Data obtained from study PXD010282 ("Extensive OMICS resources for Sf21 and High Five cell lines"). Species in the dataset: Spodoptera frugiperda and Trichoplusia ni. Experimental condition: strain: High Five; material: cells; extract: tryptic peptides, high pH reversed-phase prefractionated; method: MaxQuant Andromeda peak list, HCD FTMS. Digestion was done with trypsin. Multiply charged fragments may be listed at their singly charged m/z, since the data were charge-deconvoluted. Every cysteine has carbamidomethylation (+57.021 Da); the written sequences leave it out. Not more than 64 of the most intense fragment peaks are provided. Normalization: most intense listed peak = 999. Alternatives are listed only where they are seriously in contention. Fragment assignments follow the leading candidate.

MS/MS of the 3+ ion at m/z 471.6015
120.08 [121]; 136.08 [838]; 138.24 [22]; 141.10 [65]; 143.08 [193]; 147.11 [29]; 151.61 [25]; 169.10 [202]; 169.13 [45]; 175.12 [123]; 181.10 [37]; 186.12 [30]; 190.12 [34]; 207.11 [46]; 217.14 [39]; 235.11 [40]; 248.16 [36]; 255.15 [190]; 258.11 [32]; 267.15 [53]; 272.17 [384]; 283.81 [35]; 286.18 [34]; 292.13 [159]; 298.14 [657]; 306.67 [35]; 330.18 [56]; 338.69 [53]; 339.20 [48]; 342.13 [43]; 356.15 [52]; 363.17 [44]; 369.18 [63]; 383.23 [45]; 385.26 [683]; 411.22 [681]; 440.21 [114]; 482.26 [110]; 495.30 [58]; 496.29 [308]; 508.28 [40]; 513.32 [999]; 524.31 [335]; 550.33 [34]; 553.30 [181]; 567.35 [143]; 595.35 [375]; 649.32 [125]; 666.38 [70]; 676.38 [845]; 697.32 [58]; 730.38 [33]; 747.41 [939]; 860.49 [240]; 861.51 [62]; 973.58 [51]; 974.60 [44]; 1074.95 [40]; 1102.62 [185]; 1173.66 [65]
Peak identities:
ion	m/z
y1 +R	175.12
y2 +P	272.17
y3 +L	385.26
y4 +Q	513.32
y5 +Y	676.38
y5^2	338.69
y6 +A	747.41
y7 +L	860.49
y8 +L	973.58
y9 +E	1102.62
y10 +A	1173.66
b2 +AA	143.08
b5 +PAE	440.21
b6 +L	553.30
b7 +L	666.38
y2-NH3	255.15
y4-H2O	495.30
y4-NH3	496.29
y5-NH3^2	330.18
y6-NH3	730.38
internal AP-CO	141.10
internal AP	169.10
internal AY-CO	207.11
internal AY	235.11
internal YQ	292.13
internal PAE	298.14
internal QLP	339.20
internal AYQ	363.17
internal APAE	369.18
internal PAEL	411.22
internal PAELL	524.31
internal PAELLA	595.35
imm. Y	136.08
What it could be:
1. AAPAELLAYQLPR (99%)
PTMs: none; Monoisotopic mass: 1411.7823 Da; Precursor error: +0.2 ppm; Share of listed intensity explained: 87%; Taxon: Trichoplusia ni; Measured neutral mass: 1411.783 Da; Residues the ladder does not order: none